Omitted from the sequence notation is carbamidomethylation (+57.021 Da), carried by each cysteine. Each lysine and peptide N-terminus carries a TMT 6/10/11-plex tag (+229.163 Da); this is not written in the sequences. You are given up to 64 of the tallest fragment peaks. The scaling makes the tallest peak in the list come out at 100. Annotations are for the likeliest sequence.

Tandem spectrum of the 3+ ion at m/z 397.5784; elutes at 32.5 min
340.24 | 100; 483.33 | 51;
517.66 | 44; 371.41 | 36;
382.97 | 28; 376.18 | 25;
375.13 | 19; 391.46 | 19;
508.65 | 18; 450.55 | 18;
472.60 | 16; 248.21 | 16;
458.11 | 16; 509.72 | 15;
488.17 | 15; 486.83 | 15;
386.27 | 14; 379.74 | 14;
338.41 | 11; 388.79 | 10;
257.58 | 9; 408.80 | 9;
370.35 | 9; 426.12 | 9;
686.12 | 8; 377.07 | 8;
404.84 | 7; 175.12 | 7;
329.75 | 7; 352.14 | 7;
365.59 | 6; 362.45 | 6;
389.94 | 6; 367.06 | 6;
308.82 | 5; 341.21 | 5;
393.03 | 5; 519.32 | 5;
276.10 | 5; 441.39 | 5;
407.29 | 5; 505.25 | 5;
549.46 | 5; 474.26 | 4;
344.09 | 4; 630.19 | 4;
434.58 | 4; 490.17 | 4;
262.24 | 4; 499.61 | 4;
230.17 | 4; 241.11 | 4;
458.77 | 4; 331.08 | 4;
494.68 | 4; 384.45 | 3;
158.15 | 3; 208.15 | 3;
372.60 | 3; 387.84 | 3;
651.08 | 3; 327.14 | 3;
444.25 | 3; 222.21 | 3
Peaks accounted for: 375.13 (y3), 508.65 (b7 2+), 458.11 (b6 2+), 488.17 (y4), 386.27 (b1), 408.80 (b5 2+), 426.12 (b2-NH3), 175.12 (y1), 276.10 (y2)
Ranked matches: {"RGPYLVTR": "99%"}
Modifications: only the fixed ones
Chemical formula: C51[13C]4H92N15[15N]O13
Theoretical neutral mass: 1189.7134 Da
Share of listed intensity explained: 15%
Cleavages seen: 5 of 7
Source protein: Protein FAM219B (Fam219b, Q14DQ1)
Residues the ladder does not order: G2-Y4

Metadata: Source organism: Mus musculus. Enzyme used for proteolysis: trypsin. Note that fragmentation was by CID. Expect fragment mass errors of up to 0.5 m/z.